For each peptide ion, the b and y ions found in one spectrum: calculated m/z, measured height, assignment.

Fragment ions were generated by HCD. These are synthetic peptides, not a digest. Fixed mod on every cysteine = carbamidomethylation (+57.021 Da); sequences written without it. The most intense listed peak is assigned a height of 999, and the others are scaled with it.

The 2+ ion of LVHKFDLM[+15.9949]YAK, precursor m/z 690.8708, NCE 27
• 147.1128 [90] "y1"
• 213.1598 [40] "b2"
• 218.1499 [70] "y2"
• 350.2187 [310] "b3"
• 381.2133 [50] "y3"
• 478.3136 [130] "b4"
• 500.7679 [20] "b8^2+"
• 516.2651 [40] "y8^2+"
• 528.2487 [40] "y4"
• 582.2995 [60] "b9^2+"
• 584.7946 [999] "y9^2+"
• 617.8181 [60] "b10^2+"
• 625.3820 [40] "b5"
• 634.3288 [100] "y10^2+"
• 641.3327 [120] "y5"
• 740.4090 [60] "b6"
• 756.3597 [60] "y6"
• 903.4280 [350] "y7"
• 1000.5284 [20] "b8"
• 1031.5231 [260] "y8"
• 1163.5918 [30] "b9"
• 1168.5819 [70] "y9"
• 1234.6289 [40] "b10"

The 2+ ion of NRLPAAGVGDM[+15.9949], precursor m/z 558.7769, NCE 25
• 166.0532 [699] "y1"
• 271.1513 [140] "b2"
• 281.0802 [330] "y2"
• 338.1017 [999] "y3"
• 340.6956 [30] "b7^2+"
• 384.2354 [400] "b3"
• 390.2298 [70] "b8^2+"
• 418.7405 [30] "b9^2+"
• 437.1701 [170] "y4"
• 476.2540 [100] "b10^2+"
• 481.2881 [30] "b4"
• 494.1915 [310] "y5"
• 552.3253 [310] "b5"
• 565.2286 [220] "y6"
• 623.3624 [410] "b6"
• 636.2657 [30] "y7"
• 680.3839 [210] "b7"
• 733.3185 [220] "y8"
• 779.4523 [849] "b8"
• 836.4737 [200] "b9"
• 846.4026 [70] "y9"
• 951.5007 [270] "b10"

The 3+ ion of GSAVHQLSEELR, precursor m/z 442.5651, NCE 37
• 145.0608 [310] "b2"
• 175.1190 [669] "y1"
• 216.0979 [40] "b3"
• 288.2030 [999] "y2"
• 315.1663 [20] "b4"
• 417.2456 [420] "y3"
• 452.2252 [60] "b5"
• 506.2645 [330] "y8^2+"
• 546.2882 [450] "y4"
• 555.7988 [20] "y9^2+"
• 580.2838 [90] "b6"
• 591.3173 [30] "y10^2+"
• 633.3203 [919] "y5"
• 693.3679 [20] "b7"
• 746.4043 [749] "y6"
• 874.4629 [799] "y7"
• 1011.5218 [140] "y8"

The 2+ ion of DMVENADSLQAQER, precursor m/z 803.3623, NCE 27
• 175.1190 [130] "y1"
• 247.0747 [999] "b2"
• 304.1616 [150] "y2"
• 346.1431 [370] "b3"
• 432.2201 [160] "y3"
• 475.1857 [160] "b4"
• 503.2572 [509] "y4"
• 589.2286 [20] "b5"
• 630.7944 [30] "y11^2+"
• 631.3158 [490] "y5"
• 660.2657 [190] "b6"
• 680.3286 [90] "y12^2+"
• 744.3999 [200] "y6"
• 775.2927 [30] "b7"
• 831.4319 [470] "y7"
• 946.4589 [979] "y8"
• 1017.4960 [569] "y9"
• 1131.5389 [739] "y10"
• 1260.5815 [719] "y11"
• 1359.6499 [110] "y12"

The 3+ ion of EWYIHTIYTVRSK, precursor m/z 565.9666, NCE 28
• 147.1128 [333] "y1"
• 377.2163 [222] "y6^2+"
• 484.2822 [111] "y8^2+"
• 489.3144 [111] "y4"
• 552.8116 [777] "y9^2+"
• 590.3621 [555] "y5"
• 609.3537 [444] "y10^2+"
• 690.8853 [999] "y11^2+"
• 753.4254 [666] "y6"
• 967.5571 [222] "y8"

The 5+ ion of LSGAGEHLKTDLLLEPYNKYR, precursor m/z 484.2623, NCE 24
• 175.1190 [61] "y1"
• 201.1234 [303] "b2"
• 329.1819 [121] "b4"
• 338.1823 [61] "y2"
• 361.5258 [30] "y8^3+"
• 399.2205 [61] "y9^3+"
• 408.2191 [30] "b12^3+"
• 420.7218 [999] "y6^2+"
• 436.9152 [151] "y10^3+"
• 445.9138 [61] "b13^3+"
• 466.2773 [61] "y3"
• 497.7694 [61] "b10^2+"
• 541.7851 [666] "y8^2+"
• 551.6384 [61] "y13^3+"
• 580.3202 [272] "y4"
• 589.3331 [121] "y14^3+"
• 598.3271 [363] "y9^2+"
• 611.8250 [303] "b12^2+"
• 613.3280 [91] "b17^3+"
• 635.0194 [91] "y15^3+"
• 654.8691 [182] "y10^2+"
• 668.3670 [151] "b13^2+"
• 697.0407 [333] "y17^3+"
• 712.3826 [61] "y11^2+"
• 720.7198 [303] "y18^3+"
• 739.7269 [182] "y19^3+"
• 743.3835 [30] "y5"
• 762.9065 [61] "y12^2+"
• 840.4363 [212] "y6"

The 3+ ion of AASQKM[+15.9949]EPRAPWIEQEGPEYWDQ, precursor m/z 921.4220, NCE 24
• 147.0764 [250] "y1"
• 262.1034 [330] "y2"
• 448.1827 [230] "y3"
• 508.2531 [50] "b9^2+"
• 543.7717 [60] "b10^2+"
• 611.2460 [100] "y4"
• 685.3377 [150] "b12^2+"
• 741.8798 [340] "b13^2+"
• 762.3451 [50] "b7"
• 806.4011 [270] "b14^2+"
• 837.3414 [90] "y6"
• 870.4303 [280] "b15^2+"
• 894.3629 [130] "y7"
• 934.9516 [689] "b16^2+"
• 963.4623 [519] "b17^2+"
• 1076.5100 [769] "b19^2+"
• 1158.0417 [999] "b20^2+"
• 1251.0813 [300] "b21^2+"
• 1308.5948 [320] "b22^2+"
• 1393.5907 [40] "y11"

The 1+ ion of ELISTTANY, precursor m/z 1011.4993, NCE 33
• 182.0812 [120] "y1"
• 243.1339 [999] "b2"
• 296.1241 [350] "y2"
• 356.2180 [370] "b3"
• 367.1612 [110] "y3"
• 443.2500 [180] "b4"
• 468.2089 [80] "y4"
• 645.3454 [40] "b6"
• 716.3825 [50] "b7"
• 830.4254 [60] "b8"

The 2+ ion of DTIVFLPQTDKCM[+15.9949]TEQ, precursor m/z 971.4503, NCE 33
• 147.0764 [218] "y1"
• 217.0819 [243] "b2"
• 276.1190 [26] "y2"
• 330.1660 [922] "b3"
• 377.1667 [26] "y3"
• 429.2344 [999] "b4"
• 576.3028 [307] "b5"
• 627.2605 [115] "y10^2+"
• 684.2327 [26] "y5"
• 689.3868 [38] "b6"
• 812.3277 [77] "y6"
• 927.3547 [38] "y7"
• 1028.4023 [77] "y8"
• 1156.4609 [26] "y9"
• 1253.5137 [384] "y10"
• 1366.5978 [38] "y11"